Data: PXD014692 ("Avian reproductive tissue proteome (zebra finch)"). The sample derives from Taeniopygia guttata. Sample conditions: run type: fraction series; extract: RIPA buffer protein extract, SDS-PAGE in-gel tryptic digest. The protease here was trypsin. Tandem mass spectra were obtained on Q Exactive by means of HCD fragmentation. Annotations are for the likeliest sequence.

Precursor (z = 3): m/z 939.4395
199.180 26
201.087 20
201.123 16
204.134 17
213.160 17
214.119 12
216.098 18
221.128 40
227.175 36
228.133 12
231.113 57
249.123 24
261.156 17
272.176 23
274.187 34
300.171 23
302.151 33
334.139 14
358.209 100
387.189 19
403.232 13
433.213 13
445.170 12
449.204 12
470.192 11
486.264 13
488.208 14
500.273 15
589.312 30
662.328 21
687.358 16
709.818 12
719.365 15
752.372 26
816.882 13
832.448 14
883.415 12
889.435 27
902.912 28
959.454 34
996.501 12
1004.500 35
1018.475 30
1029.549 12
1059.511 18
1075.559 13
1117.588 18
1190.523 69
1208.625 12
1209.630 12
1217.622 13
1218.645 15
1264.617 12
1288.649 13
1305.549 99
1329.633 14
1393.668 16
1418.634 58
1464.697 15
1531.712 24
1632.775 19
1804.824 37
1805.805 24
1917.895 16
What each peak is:
ion	m/z
y2 +VR	274.187
y3 +E	403.232
y4 +W	589.312
y5 +Y	752.372
y6 +H	889.435
y7 +E	1018.475
y9 +GD	1190.523
y10 +D	1305.549
y11 +I	1418.634
y11^2	709.818
y12 +L	1531.712
y13 +T	1632.775
y13^2	816.882
y15 +GD	1804.824
y15^2	902.912
y16 +L	1917.895
y16^2	959.454
y18^2 +TV	1059.511
b2 +FT	249.123
b4 +AE	449.204
b2-18	231.113
b3-18	302.151
a2	221.128
int. LI-28	199.180
int. AE	201.087
int. TV	201.123
int. VL	213.160
int. LI	227.175
int. LGDT	387.189
Ranked matches:
1) FTAESYTVLGDTLIDGDEHYWEVR (prob. 99%)
PTMs: none
Bonds covered: 16 of 23
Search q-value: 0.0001
Source protein: Fibronectin type III and SPRY domain containing 1 (FSD1, A0A674GZV5)
Protein positions: 307-330
Stretches of unproven order: F1-T2, A3-E4, S5-Y6, T7-V8, G10-D11, G16-D17, V23-R24